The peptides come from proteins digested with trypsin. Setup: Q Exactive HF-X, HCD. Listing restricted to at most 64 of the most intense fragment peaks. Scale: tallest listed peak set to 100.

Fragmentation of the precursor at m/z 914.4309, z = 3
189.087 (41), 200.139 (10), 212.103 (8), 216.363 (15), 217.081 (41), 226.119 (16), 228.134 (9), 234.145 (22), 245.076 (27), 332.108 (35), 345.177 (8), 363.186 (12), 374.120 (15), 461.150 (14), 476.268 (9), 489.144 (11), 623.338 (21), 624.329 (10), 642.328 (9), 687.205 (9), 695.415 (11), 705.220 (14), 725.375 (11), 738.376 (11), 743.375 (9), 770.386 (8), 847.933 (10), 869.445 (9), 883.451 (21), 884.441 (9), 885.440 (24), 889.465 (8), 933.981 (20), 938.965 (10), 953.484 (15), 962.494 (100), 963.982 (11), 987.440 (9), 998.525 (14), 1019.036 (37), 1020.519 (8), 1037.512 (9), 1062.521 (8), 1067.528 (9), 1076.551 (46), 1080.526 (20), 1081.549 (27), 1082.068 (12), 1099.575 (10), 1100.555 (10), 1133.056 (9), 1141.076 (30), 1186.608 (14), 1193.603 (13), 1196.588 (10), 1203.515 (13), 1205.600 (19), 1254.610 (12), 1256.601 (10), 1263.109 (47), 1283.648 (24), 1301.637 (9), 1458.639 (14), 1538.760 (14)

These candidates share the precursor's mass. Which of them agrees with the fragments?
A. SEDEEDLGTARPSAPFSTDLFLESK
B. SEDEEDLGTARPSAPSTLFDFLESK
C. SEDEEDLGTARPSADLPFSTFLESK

Candidate B.

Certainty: 99%
Ion assignments: y2 (234.145); y3 (363.186); y4 (476.268); y5 (623.338); y6 (738.376); y7 (885.440); y8 (998.525); y9 (1099.575); y10 (1186.608); y11 (1283.648); y11++ (642.328); y14 (1538.760); y15++ (847.933); y16++ (883.451); y17++ (933.981); y18++ (962.494); y19++ (1019.036); y20++ (1076.551); y21++ (1141.076); y22++ (1205.600); y23++ (1263.109); b2 (217.081); b3 (332.108); b4 (461.150); b6 (705.220); b11 (1203.515); b14 (1458.639); y3-H2O (345.177); y9-H2O (1081.549); y18-H2O++ (953.484); y20-H2O++ (1067.528); y22-H2O++ (1196.588); y23-NH3++ (1254.610); b6-H2O (687.205); a2 (189.087); internal-ED (245.076); internal-EDE (374.120); internal-DEED (489.144)